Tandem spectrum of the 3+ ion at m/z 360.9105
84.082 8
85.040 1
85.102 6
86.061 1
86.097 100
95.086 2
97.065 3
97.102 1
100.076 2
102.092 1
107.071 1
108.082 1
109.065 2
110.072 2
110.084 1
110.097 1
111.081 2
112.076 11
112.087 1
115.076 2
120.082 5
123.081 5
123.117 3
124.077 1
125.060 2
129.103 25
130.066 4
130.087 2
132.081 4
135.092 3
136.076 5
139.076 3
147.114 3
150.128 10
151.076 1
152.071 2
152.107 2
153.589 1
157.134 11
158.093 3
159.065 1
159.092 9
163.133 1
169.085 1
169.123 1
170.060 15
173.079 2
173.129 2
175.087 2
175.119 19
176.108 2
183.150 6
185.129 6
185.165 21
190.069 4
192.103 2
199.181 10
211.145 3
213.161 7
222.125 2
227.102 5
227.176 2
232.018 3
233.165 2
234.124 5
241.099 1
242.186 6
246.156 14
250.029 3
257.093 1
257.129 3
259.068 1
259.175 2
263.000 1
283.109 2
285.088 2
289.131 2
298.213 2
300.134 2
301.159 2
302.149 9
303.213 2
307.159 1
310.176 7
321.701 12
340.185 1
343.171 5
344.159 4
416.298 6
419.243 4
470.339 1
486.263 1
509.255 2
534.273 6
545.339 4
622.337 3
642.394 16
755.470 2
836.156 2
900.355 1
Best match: LVILPEIKR
Assignment confidence: very high
Modifications: none
Chemical formula: C51H93N13O12
Share of listed intensity explained: 39%
Backbone bonds with an ion: 7 of 8
From protein: Transglycosylase SLT domain-containing protein (NITMOv2_0412, A0A0K2G7B5)
Position in protein: 61-69
Neutral mass: 1079.710 Da
Order not fixed by the main ion series: L1-V2
Fragment assignments:
86.097  L/I immonium
185.165  a2
175.119  y1
642.394  y5
321.701  y5(2+)
84.082  K-17 immonium
213.161  b2
416.298  y3
545.339  y4
158.093  y1-17
755.470  y6
303.213  y2
340.185  int LPE
112.087  R-17 immonium

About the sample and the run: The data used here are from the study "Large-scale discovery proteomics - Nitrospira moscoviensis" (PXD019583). Sample origin: Nitrospira moscoviensis. Conditions of this sample: strain: M-1; genome: NZ_CP011801.1; material: cells; medium: NOB mineral salts medium with nitrite; setting: membrane bioreactor, steady state; extract: membrane protein fraction (DDM solubilised). Cleavage enzyme: trypsin. Instrument: Q Exactive.